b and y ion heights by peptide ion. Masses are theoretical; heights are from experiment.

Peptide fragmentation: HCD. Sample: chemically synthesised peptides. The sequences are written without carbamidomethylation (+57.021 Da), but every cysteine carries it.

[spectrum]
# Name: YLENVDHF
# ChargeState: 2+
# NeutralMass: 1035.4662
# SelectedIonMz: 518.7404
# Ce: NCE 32
        m/z rel_int [%]         ion
-----------------------------------
    166.086          13       y(1)+
    277.155          29       b(2)+
    303.145          53       y(2)+
    406.197           2       b(3)+
    418.172          35       y(3)+
    436.201           3      b(7)++
    437.209           2      y(7)++
    517.241          14       y(4)+
    631.283          35       y(5)+
    760.326         100       y(6)+
    873.410          39       y(7)+

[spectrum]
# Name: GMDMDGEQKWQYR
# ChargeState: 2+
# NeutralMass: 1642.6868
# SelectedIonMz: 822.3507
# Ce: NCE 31
        m/z rel_int [%]         ion
-----------------------------------
    175.119          35       y(1)+
    189.069          32       b(2)+
    304.096          88       b(3)+
    338.182          36       y(2)+
    435.137           6       b(4)+
    454.741           5      y(6)++
    466.241          57       y(3)+
    547.773          55      y(8)++
    550.164          12       b(5)+
    605.286          25      y(9)++
    652.320         100       y(4)+
    670.806          68     y(10)++
    728.320          50     y(11)++
    736.228           9       b(7)+
    780.415          50       y(5)+
    793.840          11     y(12)++
    864.286           5       b(8)+
    908.474          60       y(6)+
   1037.516          17       y(7)+
   1094.538          81       y(8)+
   1178.460          13      b(10)+
   1209.565          62       y(9)+
   1306.519           5      b(11)+
   1340.605          19      y(10)+
   1455.632          22      y(11)+
   1469.582           5      b(12)+

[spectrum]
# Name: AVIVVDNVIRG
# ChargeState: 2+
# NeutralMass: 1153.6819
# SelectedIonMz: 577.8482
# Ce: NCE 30
        m/z rel_int [%]         ion
-----------------------------------
    171.113          43       b(2)+
    232.140           9       y(2)+
    284.197          57       b(3)+
    345.224           8       y(3)+
    383.265          18       b(4)+
    386.719           3      y(7)++
    436.253           2      y(8)++
    444.293           4       y(4)+
    482.334           2       b(5)+
    492.795           3      y(9)++
    558.336          22       y(5)+
    673.363          50       y(6)+
    772.431         100       y(7)+
    871.500          76       y(8)+
    984.584          34       y(9)+

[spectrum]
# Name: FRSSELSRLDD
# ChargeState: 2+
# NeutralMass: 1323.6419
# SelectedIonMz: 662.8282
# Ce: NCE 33
        m/z rel_int [%]         ion
-----------------------------------
    249.072          10       y(2)+
    304.177           8       b(2)+
    482.254          21      b(8)++
    538.796           5      b(9)++
    589.294           8     y(10)++
    596.309         100     b(10)++
    607.283          15       b(5)+
    718.373          13       y(6)+
    720.367           9       b(6)+
    807.400           5       b(7)+
    847.416           4       y(7)+
    934.448           8       y(8)+
   1021.480          30       y(9)+

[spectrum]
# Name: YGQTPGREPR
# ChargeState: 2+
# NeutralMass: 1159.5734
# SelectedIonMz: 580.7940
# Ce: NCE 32
        m/z rel_int [%]         ion
-----------------------------------
    175.119           7       y(1)+
    221.092           2       b(2)+
    272.172         100       y(2)+
    349.151           6       b(3)+
    356.198           6      y(6)++
    401.214           2       y(3)+
    406.722           2      y(7)++
    450.198           5       b(4)+
    470.752           2      y(8)++
    499.262           4      y(9)++
    711.390           4       y(6)+
    760.374           4       b(7)+
    889.416          69       b(8)+
    986.469           2       b(9)+